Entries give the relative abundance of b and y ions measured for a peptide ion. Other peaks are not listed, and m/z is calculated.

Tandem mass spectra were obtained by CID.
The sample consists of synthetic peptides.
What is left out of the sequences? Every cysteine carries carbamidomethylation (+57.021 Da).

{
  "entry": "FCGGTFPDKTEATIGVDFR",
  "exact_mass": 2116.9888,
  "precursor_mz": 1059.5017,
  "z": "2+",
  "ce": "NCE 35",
  "peak_list": [[308.106, 1, "b2"], [322.187, 33, "y2"], [365.128, 2, "b3"], [422.149, 2, "b4"], [437.214, 6, "y3"], [504.261, 1, "y9^2"], [523.197, 3, "b5"], [536.283, 2, "y4"], [556.247, 2, "b10^2"], [593.304, 17, "y5"], [618.833, 2, "y11^2"], [656.287, 1, "b12^2"], [670.265, 5, "b6"], [676.346, 1, "y12^2"], [706.388, 7, "y6"], [724.873, 5, "y13^2"], [763.353, 2, "b14^2"], [767.318, 1, "b7"], [791.864, 2, "b15^2"], [798.407, 8, "y14^2"], [807.436, 15, "y7"], [848.931, 3, "y15^2"], [877.441, 8, "y16^2"], [878.473, 21, "y8"], [882.345, 6, "b8"], [898.912, 2, "b17^2"], [905.952, 17, "y17^2"], [972.446, 4, "b18^2"], [985.967, 14, "y18^2"], [1007.516, 17, "y9"], [1010.440, 5, "b9"], [1108.563, 28, "y10"], [1111.488, 5, "b10"], [1236.658, 36, "y11"], [1240.530, 12, "b11"], [1311.567, 6, "b12"], [1351.685, 7, "y12"], [1412.615, 7, "b13"], [1448.738, 100, "y13"], [1525.699, 10, "b14"], [1582.721, 2, "b15"], [1595.806, 10, "y14"], [1681.789, 5, "b16"], [1696.854, 1, "y15"], [1753.875, 1, "y16"], [1796.816, 48, "b17"], [1810.897, 2, "y17"], [1943.884, 2, "b18"], [1970.928, 1, "y18"]]
}

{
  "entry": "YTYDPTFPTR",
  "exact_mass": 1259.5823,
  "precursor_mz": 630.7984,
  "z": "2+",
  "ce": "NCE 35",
  "peak_list": [[265.118, 24, "b2"], [276.167, 1, "y2"], [311.171, 1, "y5^2"], [359.698, 11, "y6^2"], [373.219, 38, "y3"], [417.211, 1, "y7^2"], [428.182, 1, "b3"], [498.743, 7, "y8^2"], [520.288, 7, "y4"], [543.209, 59, "b4"], [549.267, 2, "y9^2"], [640.261, 1, "b5"], [718.388, 100, "y6"], [741.309, 4, "b6"], [833.415, 37, "y7"], [888.377, 31, "b7"], [985.430, 1, "b8"], [996.479, 80, "y8"], [1086.478, 2, "b9"], [1097.526, 4, "y9"]]
}

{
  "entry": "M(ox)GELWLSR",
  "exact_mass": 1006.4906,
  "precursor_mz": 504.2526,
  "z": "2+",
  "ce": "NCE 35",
  "peak_list": [[175.119, 8, "y1"], [205.064, 25, "b2"], [262.151, 47, "y2"], [281.161, 1, "y4^2"], [334.107, 58, "b3"], [337.703, 2, "y5^2"], [375.235, 81, "y3"], [402.224, 2, "y6^2"], [447.191, 36, "b4"], [561.314, 100, "y4"], [633.270, 35, "b5"], [674.398, 100, "y5"], [746.354, 27, "b6"], [803.441, 18, "y6"], [833.386, 7, "b7"], [860.462, 14, "y7"]]
}

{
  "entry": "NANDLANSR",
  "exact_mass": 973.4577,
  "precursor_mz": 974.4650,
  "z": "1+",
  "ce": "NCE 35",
  "peak_list": [[300.130, 1, "b3"], [376.194, 1, "y3"], [415.157, 2, "b4"], [447.231, 3, "y4"], [528.241, 3, "b5"], [560.315, 100, "y5"], [599.278, 3, "b6"], [675.342, 6, "y6"], [713.321, 1, "b7"], [789.385, 4, "y7"], [800.353, 2, "b8"], [860.422, 4, "y8"]]
}

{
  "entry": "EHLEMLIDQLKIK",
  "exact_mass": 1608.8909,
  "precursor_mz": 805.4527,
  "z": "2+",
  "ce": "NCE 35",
  "peak_list": [[260.197, 12, "y2"], [267.109, 23, "b2"], [380.193, 42, "b3"], [388.292, 20, "y3"], [429.276, 1, "y7^2"], [491.239, 48, "b8^2"], [501.376, 16, "y4"], [509.235, 19, "b4"], [551.339, 2, "y9^2"], [555.268, 8, "b9^2"], [629.434, 100, "y5"], [640.276, 25, "b5"], [672.402, 44, "y11^2"], [675.858, 16, "b11^2"], [732.400, 52, "b12^2"], [740.931, 73, "y12^2"], [744.461, 75, "y6"], [753.360, 66, "b6"], [857.545, 78, "y7"], [866.444, 50, "b7"], [970.630, 70, "y8"], [981.471, 71, "b8"], [1101.670, 68, "y9"], [1109.530, 14, "b9"], [1222.614, 55, "b10"], [1230.713, 61, "y10"], [1343.797, 53, "y11"], [1350.709, 14, "b11"], [1463.793, 15, "b12"]]
}

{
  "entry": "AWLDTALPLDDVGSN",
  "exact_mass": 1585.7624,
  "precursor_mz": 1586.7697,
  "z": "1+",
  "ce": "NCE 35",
  "peak_list": [[491.210, 1, "y5"], [587.282, 1, "b5"], [606.237, 1, "y6"], [658.320, 3, "b6"], [719.321, 1, "y7"], [771.404, 13, "b7"], [816.373, 100, "y8"], [868.456, 2, "b8"], [929.457, 19, "y9"], [981.540, 5, "b9"], [1000.495, 4, "y10"], [1096.567, 4, "b10"], [1101.542, 5, "y11"], [1211.594, 6, "b11"], [1216.569, 2, "y12"], [1310.663, 29, "b12"], [1329.653, 6, "y13"], [1367.684, 5, "b13"], [1454.716, 18, "b14"], [1515.733, 1, "y14"]]
}

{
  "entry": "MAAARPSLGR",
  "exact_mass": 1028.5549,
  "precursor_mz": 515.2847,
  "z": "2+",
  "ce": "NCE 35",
  "peak_list": [[175.119, 22, "y1"], [203.085, 13, "b2"], [232.140, 3, "y2"], [251.134, 1, "b5^2"], [265.158, 2, "y5^2"], [274.122, 20, "b3"], [299.660, 1, "b6^2"], [343.176, 3, "b7^2"], [343.209, 3, "y6^2"], [345.159, 7, "b4"], [345.224, 7, "y3"], [378.727, 5, "y7^2"], [399.718, 1, "b8^2"], [414.246, 12, "y8^2"], [428.229, 1, "b9^2"], [432.257, 5, "y4"], [449.764, 9, "y9^2"], [501.260, 33, "b5"], [529.309, 100, "y5"], [598.313, 1, "b6"], [685.345, 4, "b7"], [685.410, 4, "y6"], [756.448, 1, "y7"], [798.429, 9, "b8"], [827.485, 5, "y8"], [855.451, 30, "b9"], [898.522, 1, "y9"]]
}

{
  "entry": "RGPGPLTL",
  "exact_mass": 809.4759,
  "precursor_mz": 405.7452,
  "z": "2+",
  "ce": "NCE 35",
  "peak_list": [[132.102, 19, "y1"], [184.606, 1, "b4^2"], [214.130, 4, "b2"], [233.132, 47, "b5^2"], [233.150, 47, "y2"], [289.674, 1, "b6^2"], [311.183, 1, "b3"], [340.198, 100, "b7^2"], [346.234, 1, "y3"], [368.204, 3, "b4"], [443.286, 4, "y4"], [465.257, 1, "b5"], [500.308, 1, "y5"], [578.341, 66, "b6"], [597.361, 4, "y6"], [654.382, 1, "y7"], [679.389, 85, "b7"]]
}

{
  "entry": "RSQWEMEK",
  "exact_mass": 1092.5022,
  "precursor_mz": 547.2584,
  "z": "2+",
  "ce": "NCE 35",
  "peak_list": [[244.140, 2, "b2"], [276.155, 9, "y2"], [279.643, 1, "b4^2"], [344.164, 3, "b5^2"], [361.663, 1, "y5^2"], [372.199, 9, "b3"], [407.196, 43, "y3"], [409.684, 1, "b6^2"], [425.692, 1, "y6^2"], [469.208, 1, "y7^2"], [474.206, 1, "b7^2"], [536.238, 7, "y4"], [558.278, 13, "b4"], [687.321, 89, "b5"], [722.318, 5, "y5"], [818.361, 70, "b6"], [850.376, 2, "y6"], [937.408, 6, "y7"], [947.404, 100, "b7"]]
}